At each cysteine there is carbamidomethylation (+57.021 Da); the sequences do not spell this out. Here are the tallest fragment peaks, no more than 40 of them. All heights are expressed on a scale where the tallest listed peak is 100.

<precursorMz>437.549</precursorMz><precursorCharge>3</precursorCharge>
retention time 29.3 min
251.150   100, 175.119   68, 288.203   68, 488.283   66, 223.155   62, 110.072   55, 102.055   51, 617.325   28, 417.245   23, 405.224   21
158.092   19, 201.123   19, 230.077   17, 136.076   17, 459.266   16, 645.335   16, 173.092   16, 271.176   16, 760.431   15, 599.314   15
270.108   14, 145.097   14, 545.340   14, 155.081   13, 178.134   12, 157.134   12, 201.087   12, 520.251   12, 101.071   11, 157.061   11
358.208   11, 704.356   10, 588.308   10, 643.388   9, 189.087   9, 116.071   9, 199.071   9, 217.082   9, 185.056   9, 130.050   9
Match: HLPGDSSEAEIR
Estimated confidence: 0.99
Not ruled out: -
Mods: none
Intensity explained: 75%
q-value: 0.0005
Organism: Synechococcus elongatus
Order taken from the database: H1-L2, P3-G4
Fragment annotation:
y1 175.119
y2 288.203
y3 417.245
y4 488.283
y5 617.325
y6 704.356
b2 251.150
b4 405.224
b5 520.251
y1-NH3 158.092
y2-NH3 271.176
y5-H2O 599.314
a2 223.155
internal PG 155.081
internal EA-CO 173.092
internal SE-CO 189.087
internal SE-H2O 199.071
internal EA 201.087
internal SE 217.082
internal PGD 270.108
imm(E) 102.055
imm(H) 110.072

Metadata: The biological source of the sample is Synechococcus elongatus PCC 7942 = FACHB-805. The sample: strain: PCC 7942; material: isolated thylakoid membranes; genotype: wild type; medium: BG11; treatment: growth light (40 µmol photons m-2 s-1); time: 14 days. Digested with trypsin. MS used: Q Exactive.